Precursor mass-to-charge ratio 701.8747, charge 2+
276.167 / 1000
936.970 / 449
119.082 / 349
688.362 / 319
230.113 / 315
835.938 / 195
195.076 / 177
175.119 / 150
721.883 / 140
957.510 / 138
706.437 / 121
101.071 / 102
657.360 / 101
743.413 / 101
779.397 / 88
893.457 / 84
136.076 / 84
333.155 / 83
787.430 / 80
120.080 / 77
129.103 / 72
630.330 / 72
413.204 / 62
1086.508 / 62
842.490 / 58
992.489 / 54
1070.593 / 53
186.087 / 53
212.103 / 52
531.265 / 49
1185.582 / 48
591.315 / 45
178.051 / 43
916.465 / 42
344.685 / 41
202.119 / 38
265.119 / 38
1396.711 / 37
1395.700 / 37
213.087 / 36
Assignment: FGQIDVLVNNAGR (99%)
Modified residues: none; Chemical formula: C61H99N19O19; Theoretical neutral mass: 1401.7365 Da; Backbone bonds with an ion: 7 of 12; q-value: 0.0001; Precursor neutral mass: 1401.735 Da; Order not fixed by the main ion series: F1-Q3, N9-G12
Peak assignments: [(101.071, "Imm-Q"), (120.080, "Imm-F"), (175.119, "y1+"), (333.155, "b3+"), (531.265, "y5+"), (591.315, "y11-NH3++"), (630.330, "y6+"), (743.413, "y7+"), (842.490, "y8+"), (957.510, "y9+"), (1070.593, "y10+")]

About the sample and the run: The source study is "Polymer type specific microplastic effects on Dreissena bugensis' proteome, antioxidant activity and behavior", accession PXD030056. The biological source of the sample is Dreissena rostriformis bugensis. Digestive gland lysed in urea/thiourea/CHAPS buffer, sonicated, reduced, alkylated and trypsin-digested in solution; nano-LC on PepMap C18 (50 cm) with 170 min gradient; Q Exactive HF-X data-dependent acquisition, top 15. Recorded for this sample: material: digestive gland. Digestion: trypsin. Acquisition was done on Q Exactive HF-X.